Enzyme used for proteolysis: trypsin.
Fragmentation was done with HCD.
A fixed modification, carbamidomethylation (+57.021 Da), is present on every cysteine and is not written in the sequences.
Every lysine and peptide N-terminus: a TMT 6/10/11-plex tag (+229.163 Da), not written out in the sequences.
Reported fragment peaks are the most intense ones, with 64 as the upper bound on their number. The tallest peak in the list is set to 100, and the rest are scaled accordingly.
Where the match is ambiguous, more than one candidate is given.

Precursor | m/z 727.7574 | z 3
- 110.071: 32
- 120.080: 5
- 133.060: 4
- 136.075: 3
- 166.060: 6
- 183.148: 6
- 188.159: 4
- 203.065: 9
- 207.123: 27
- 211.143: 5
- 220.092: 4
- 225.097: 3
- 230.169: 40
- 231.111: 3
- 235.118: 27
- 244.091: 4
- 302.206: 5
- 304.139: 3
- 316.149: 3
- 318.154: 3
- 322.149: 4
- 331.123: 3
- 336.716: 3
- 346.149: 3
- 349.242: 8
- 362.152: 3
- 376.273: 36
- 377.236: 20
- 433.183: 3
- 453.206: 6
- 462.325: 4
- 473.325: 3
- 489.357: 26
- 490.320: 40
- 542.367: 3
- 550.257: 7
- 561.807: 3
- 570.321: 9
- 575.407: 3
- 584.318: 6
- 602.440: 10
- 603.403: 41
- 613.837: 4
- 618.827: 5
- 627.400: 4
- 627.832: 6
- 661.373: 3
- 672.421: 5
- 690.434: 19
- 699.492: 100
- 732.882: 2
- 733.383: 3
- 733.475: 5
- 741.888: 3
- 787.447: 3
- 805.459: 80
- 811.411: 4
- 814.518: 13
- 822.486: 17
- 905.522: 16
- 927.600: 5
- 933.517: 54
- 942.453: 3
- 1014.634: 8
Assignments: 376.273 (y1); 489.357 (y2); 602.440 (y3); 699.492 (y4); 814.518 (y5); 927.600 (y6); 1014.634 (y7); 377.236 (b1); 490.320 (b2); 603.403 (b3); 690.434 (b4); 805.459 (b5); 933.517 (b6); 584.318 (b8++); 627.832 (b9++); 741.888 (b11++); 672.421 (b4-H2O); 787.447 (b5-H2O); 618.827 (b9-H2O++); 732.882 (b11-H2O++); 349.242 (a1); 462.325 (a2); 575.407 (a3); 905.522 (a6); 183.148 (internal-PL-CO); 203.065 (internal-SD); 207.123 (internal-PH-CO); 211.143 (internal-PL); 225.097 (internal-HS); 235.118 (internal-PH); 244.091 (internal-DQ); 304.139 (internal-PHS-H2O); 316.149 (internal-ISD); 322.149 (internal-PHS); 331.123 (internal-SDQ); 453.206 (internal-HSID); 550.257 (internal-PHSID); 110.071 (imm(H)); 120.080 (imm(F)); 230.169 (intact tag); 733.383 (b11-H2O++ isotope)
Assignment: FLISDQPHSIDPLLK - almost certain, 99%
Modified residues: only the fixed ones
Intensity explained: 88%
Bond coverage: 13 of 14
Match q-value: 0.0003
Residues whose order the peaks leave open: P7-H8